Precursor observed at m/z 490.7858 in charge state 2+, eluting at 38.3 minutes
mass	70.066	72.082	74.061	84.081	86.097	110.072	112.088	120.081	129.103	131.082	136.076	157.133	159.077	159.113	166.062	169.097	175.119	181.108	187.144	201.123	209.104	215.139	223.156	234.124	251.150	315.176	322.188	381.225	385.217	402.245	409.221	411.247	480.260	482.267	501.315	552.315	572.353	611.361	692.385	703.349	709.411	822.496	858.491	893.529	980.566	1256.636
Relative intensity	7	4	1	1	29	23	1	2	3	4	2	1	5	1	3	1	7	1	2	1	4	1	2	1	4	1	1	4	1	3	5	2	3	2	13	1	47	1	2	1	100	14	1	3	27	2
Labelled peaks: 175.119 y1 +R; 402.245 y3 +NL; 501.315 y4 +V; 572.353 y5 +A; 709.411 y6 +H; 822.496 y7 +I; 893.529 y8 +A; 159.077 b2 +SA; 409.221 b4 +IH; 480.260 b5 +A; 385.217 y3-NH3; 692.385 y6-NH3; 131.082 a2; 381.225 a4; 980.566 precursor; 181.108 HA-CO internal; 209.104 HA internal; 223.156 IH-CO internal; 251.150 IH internal; 322.188 AIH internal; 72.082 imm. V; 86.097 imm. L/I; 110.072 imm. H; 112.088 imm. R-NH3
Peptide: SAIHAVNLR, 99%
PTMs: none
Molecular formula: C42H73N15O12
Theoretical neutral mass: 979.5563 Da
Precursor error: +0.7 ppm
Backbone bonds with an ion: 7 of 8
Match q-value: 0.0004
Source protein: Protein flightless-1 homolog (FLII, Q13045)
Location: 561-569
Organism: Homo sapiens

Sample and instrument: Species of origin: Homo sapiens. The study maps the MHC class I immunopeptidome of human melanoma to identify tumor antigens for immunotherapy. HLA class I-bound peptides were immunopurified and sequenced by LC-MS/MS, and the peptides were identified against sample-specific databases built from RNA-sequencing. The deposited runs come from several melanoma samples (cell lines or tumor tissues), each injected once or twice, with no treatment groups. Experimental condition: extract: MHC class I immunoprecipitated peptides. Data were acquired on peptides that had not been treated with a protease. MS instrument: orbitrap.